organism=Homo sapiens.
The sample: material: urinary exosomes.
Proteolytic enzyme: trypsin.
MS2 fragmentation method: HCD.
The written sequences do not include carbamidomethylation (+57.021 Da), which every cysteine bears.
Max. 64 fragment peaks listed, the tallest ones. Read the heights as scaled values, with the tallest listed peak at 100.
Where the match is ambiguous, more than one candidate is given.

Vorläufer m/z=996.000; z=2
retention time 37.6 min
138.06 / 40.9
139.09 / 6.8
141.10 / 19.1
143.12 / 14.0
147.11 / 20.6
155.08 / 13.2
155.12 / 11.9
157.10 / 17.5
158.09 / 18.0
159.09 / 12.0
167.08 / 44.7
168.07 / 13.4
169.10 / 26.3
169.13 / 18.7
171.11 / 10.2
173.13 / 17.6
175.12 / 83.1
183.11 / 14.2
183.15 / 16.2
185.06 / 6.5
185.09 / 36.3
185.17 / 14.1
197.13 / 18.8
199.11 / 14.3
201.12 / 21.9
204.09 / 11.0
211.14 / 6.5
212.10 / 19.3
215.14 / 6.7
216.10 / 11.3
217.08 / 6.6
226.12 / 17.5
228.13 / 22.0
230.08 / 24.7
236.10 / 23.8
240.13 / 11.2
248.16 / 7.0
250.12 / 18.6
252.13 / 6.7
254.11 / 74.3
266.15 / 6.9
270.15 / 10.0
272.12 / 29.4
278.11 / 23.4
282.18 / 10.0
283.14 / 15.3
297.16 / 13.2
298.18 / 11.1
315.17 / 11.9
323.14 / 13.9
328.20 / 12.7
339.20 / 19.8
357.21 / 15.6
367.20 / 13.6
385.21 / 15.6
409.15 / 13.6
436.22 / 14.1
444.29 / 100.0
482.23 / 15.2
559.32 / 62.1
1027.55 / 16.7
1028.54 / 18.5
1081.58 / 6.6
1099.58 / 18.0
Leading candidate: PSSINYMVAPVTGN[+0.9840]DVGIR (0.85); or something unlisted (0.15)
Modified residues: deamidation on N14
Molecular formula: C86H139N23O29S
Monoisotopic mass: 1989.9830 Da
Protein: Syntenin-1 (SDCBP, O00560)
Position in protein: 86-104
Protein's organism: Homo sapiens
Residues the ladder does not order: P1-S2, N5-V8, P10-N14, V16-I18
Identified fragments:
  175.12 y1
  444.29 y4
  559.32 y5
  1028.54 y10
  1099.58 y11
  185.09 b2
  272.12 b3
  385.21 b4
  158.09 y1-NH3
  328.20 y3-NH3
  167.08 b2-H2O
  254.11 b3-H2O
  367.20 b4-H2O
  482.23 b5-NH3
  157.10 a2
  357.21 a4
  141.10 int AP-CO
  143.12 int VA-CO
  169.10 int AP
  169.13 int PV-CO
  171.11 int VA
  173.13 int SI-CO
  183.11 int SI-H2O
  197.13 int PV
  201.12 int SI
  228.13 int IN
  250.12 int NY-CO
  278.11 int NY
  297.16 int SIN-H2O
  298.18 int PVT
  315.17 int SIN
  409.15 int NYM